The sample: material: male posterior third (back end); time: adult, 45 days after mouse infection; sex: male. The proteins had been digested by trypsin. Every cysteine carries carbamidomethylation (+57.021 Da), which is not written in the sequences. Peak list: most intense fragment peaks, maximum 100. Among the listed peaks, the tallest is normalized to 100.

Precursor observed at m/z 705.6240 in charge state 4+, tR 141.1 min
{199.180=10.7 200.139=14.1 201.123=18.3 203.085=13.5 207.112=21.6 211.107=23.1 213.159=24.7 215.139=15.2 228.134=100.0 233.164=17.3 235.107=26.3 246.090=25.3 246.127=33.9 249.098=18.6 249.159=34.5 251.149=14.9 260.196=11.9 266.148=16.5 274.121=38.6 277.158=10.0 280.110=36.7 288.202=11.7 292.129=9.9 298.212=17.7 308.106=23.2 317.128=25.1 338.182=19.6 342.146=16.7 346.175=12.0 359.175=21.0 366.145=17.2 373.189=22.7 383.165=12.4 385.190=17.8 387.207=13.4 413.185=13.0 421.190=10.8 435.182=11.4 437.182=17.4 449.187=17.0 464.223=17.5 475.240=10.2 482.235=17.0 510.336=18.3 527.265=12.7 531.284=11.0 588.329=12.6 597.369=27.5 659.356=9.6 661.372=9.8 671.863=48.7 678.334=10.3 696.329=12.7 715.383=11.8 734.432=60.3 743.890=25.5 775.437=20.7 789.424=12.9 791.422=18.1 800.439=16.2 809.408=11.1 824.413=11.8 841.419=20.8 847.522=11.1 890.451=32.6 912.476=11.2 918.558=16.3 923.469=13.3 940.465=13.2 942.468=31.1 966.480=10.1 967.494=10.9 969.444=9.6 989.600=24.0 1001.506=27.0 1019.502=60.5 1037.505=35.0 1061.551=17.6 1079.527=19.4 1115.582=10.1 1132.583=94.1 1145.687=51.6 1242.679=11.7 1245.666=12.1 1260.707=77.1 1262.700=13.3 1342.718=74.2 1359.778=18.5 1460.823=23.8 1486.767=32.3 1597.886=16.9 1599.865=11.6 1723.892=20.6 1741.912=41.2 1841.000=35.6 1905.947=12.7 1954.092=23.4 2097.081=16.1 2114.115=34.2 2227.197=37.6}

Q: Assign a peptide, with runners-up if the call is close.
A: INMAYLCIVGSHTVN(+0.98)GVAAIHSHLLK
Confidence in the match: 0.99
Also possible: none

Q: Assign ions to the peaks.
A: y2 (260.196); y4 (510.336); y5 (597.369); y6 (734.432); y7 (847.522); y8 (918.558); y9 (989.600); y11 (1145.687); y12 (1260.707); y13 (1359.778); y14 (1460.823); y15 (1597.886); y17 (1741.912); y18 (1841.000); y19 (1954.092); y20 (2114.115); y21 (2227.197); b2 (228.134); b3 (359.175); y12-18 (1242.679); y20-17 (2097.081); b2-17 (211.107); b3-17 (342.146); b4-17 (413.185); b18-18^2+ (942.468); a2 (200.139); NMA internal (317.128); HTV internal (338.182); CIV internal (373.189); GSHT internal (383.165); LCI internal (387.207); YLC internal (437.182); IHSH internal (475.240)

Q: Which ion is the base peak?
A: Ion: b2. m/z: 228.134. Corresponds to the first 2 residues (IN), charge 1+.

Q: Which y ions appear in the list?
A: y2, y4, y5, y6, y7, y8, y9, y11, y12, y13, y14, y15, y17, y18, y19, y20 and y21.